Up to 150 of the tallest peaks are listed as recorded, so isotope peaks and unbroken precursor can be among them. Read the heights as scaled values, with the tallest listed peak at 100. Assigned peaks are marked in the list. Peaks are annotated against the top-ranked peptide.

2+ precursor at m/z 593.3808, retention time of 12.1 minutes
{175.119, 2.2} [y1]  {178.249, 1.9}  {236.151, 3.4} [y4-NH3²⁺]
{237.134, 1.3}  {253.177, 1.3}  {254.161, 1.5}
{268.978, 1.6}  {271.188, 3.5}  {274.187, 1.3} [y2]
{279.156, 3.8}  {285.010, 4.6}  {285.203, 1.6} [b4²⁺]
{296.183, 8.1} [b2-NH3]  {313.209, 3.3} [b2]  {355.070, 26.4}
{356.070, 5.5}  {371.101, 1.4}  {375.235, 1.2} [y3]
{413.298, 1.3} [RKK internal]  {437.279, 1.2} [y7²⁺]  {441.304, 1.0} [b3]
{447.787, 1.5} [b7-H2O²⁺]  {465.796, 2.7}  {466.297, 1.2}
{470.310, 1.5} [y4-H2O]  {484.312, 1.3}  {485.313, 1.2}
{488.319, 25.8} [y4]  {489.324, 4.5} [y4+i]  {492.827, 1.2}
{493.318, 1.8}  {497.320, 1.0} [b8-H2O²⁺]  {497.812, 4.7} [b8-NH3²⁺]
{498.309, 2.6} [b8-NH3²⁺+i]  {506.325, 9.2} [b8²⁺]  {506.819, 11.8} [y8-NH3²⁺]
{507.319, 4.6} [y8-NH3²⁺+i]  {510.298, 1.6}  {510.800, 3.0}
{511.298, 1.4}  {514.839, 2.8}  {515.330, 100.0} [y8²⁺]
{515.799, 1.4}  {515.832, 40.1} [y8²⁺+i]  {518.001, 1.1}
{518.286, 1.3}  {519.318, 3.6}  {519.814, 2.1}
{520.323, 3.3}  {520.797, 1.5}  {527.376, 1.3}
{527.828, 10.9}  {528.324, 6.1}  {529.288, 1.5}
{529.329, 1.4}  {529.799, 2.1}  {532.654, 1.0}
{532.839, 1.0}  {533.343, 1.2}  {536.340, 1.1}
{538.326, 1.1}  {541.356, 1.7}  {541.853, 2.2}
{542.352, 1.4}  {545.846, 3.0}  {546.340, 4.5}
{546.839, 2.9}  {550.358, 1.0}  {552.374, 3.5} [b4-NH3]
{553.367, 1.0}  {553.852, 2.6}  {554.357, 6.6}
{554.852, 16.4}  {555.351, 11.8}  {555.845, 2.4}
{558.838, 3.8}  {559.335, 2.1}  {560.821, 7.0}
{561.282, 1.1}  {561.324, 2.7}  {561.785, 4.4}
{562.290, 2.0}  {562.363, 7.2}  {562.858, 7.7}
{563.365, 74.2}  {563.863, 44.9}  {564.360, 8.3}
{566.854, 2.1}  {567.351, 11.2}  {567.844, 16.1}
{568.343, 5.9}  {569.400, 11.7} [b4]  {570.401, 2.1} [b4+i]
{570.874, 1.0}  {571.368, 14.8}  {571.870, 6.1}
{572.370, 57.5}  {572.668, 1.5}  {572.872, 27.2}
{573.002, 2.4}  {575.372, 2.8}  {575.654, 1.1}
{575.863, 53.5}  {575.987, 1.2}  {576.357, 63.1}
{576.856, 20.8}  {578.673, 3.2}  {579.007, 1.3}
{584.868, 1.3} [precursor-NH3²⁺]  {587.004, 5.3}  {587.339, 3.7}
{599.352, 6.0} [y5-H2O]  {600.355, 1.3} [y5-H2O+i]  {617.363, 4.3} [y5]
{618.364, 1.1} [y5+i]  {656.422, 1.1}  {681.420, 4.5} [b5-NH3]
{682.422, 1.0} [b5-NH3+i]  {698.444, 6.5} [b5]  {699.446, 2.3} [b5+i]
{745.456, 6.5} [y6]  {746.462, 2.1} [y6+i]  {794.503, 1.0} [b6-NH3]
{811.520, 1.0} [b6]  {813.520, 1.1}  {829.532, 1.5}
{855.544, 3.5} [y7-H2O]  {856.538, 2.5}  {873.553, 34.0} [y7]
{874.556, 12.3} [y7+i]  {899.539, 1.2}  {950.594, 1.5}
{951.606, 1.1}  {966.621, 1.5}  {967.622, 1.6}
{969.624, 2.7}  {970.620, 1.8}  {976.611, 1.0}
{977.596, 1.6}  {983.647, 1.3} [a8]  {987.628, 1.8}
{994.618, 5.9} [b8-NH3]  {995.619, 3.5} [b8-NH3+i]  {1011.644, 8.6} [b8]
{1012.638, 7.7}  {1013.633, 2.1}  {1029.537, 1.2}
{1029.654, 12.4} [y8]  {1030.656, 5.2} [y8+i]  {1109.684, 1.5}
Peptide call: RRKKEITVR
Certainty: 99%
Modified residues: none
Formula: C50H96N20O13
Cleavages seen: 8 of 8
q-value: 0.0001
Residues the ladder does not order: none

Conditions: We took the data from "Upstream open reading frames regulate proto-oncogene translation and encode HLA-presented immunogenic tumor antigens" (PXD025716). The sample under study is from Homo sapiens. Experimental condition: material: CD34-enriched hematopoietic progenitor cells from mobilized blood; clinical group: benign (no hematological malignancy); extract: HLA class I peptides (W6/32 immunoaffinity); method: nano-LC-MS/MS, Orbitrap Fusion Lumos, CID, positive. The peptides were analyzed without enzymatic digestion. Fragment ions were generated by CID.